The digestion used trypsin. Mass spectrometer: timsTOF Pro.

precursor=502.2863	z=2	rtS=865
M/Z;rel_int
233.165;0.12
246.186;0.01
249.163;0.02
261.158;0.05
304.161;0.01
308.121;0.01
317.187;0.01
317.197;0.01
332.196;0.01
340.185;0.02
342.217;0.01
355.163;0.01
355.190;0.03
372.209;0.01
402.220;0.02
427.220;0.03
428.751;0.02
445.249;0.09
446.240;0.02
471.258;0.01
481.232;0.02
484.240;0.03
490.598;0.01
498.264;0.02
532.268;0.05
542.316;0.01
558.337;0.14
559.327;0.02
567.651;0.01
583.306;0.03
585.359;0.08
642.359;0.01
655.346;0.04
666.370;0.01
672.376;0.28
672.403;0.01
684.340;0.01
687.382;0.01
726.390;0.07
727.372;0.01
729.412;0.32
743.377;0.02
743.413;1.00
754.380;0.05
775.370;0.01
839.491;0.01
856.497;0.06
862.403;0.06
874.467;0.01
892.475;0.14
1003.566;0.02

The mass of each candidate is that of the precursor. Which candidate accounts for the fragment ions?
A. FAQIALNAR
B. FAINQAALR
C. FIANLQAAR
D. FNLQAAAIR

The answer is FIANLQAAR, option C. For the b and y ions, the match counts are 2 for A, 6 for B, 13 for C and 2 for D.

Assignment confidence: 0.99
Explained peaks:
317.197,y3
445.249,y4
558.337,y5
672.376,y6
743.413,y7
372.209,y7^2+
856.497,y8
428.751,y8^2+
261.158,b2
332.196,b3
446.240,b4
559.327,b5
687.382,b6
655.346,y6-17
726.390,y7-17
233.165,a2
1003.566,precursor